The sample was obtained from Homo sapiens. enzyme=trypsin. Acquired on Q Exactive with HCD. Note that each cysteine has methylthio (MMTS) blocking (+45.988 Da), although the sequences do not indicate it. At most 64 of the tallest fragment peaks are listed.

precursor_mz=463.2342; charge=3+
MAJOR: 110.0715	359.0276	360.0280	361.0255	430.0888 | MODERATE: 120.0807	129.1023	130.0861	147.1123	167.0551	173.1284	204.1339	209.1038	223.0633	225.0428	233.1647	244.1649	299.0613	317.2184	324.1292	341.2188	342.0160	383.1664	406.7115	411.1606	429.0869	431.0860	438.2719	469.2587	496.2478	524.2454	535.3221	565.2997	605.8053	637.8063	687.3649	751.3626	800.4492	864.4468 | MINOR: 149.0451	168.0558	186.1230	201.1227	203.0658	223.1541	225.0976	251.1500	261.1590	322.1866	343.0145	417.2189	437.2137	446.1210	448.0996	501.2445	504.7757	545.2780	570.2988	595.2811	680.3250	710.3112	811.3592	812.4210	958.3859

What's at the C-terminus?
Lysine (K)

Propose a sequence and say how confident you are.
1. ISDAHLADTM[Oxidation]IGK: 0.99

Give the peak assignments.
110.0715 is imm H, 129.1023 is y1-H2O, 130.0861 is y1-NH3, 147.1123 is y1, 173.1284 is a2, 186.1230 is y2-H2O, 201.1227 is b2, 204.1339 is y2, 317.2184 is y3, 496.2478 is a5, 524.2454 is b5, 565.2997 is y5, 605.8053 is y12-CH4SO²⁺, 637.8063 is y12²⁺, 680.3250 is y6, 687.3649 is y7-CH4SO, 751.3626 is y7, 800.4492 is y8-CH4SO, 864.4468 is y8

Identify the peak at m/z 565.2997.
The m/z 565.2997 peak is y5, meaning the last 5 residues (TMIGK), charge 1+.

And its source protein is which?
Spindlin-1 (SPIN1, Q9Y657), residues 123 to 135.

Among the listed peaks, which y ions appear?
y1, y2, y3, y5, y6, y7, y8 and y12.